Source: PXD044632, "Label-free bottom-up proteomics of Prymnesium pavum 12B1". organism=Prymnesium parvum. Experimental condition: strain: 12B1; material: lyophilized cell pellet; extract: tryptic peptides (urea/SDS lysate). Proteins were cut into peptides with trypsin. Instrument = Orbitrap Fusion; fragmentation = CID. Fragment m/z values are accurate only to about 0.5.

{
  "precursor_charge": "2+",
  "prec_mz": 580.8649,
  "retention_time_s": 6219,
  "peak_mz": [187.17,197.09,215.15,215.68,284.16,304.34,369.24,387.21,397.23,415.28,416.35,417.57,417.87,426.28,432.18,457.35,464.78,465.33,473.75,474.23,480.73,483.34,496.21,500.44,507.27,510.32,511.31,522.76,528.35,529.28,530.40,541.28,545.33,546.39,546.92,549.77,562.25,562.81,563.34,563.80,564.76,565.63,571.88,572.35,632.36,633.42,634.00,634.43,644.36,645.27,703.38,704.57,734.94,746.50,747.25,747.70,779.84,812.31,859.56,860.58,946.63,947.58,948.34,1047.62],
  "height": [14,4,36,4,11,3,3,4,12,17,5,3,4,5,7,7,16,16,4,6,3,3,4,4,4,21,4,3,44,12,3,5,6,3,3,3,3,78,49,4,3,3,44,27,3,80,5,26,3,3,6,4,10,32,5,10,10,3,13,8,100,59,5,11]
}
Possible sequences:
1. ITSLLPLYLK | secure
Modifications: none
Calculated mass: 1159.7216 Da
Bond coverage: 5 of 9
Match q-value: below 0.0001
Precursor neutral mass: 1159.715 Da
Interpreted peaks:
- 187.17: a2
- 197.09: b2-H2O
- 215.15: b2
- 284.16: b3-H2O
- 387.21: a4
- 397.23: b4-H2O
- 415.28: b4
- 416.35: b4 isotope
- 464.78: y8-H2O^2
- 510.32: b5-H2O
- 511.31: b5-H2O isotope
- 528.35: b5
- 529.28: b5 isotope
- 571.88: p-H2O^2
- 633.42: y5
- 746.50: y6
- 859.56: y7
- 860.58: y7 isotope
- 946.63: y8
- 947.58: y8 isotope
- 1047.62: y9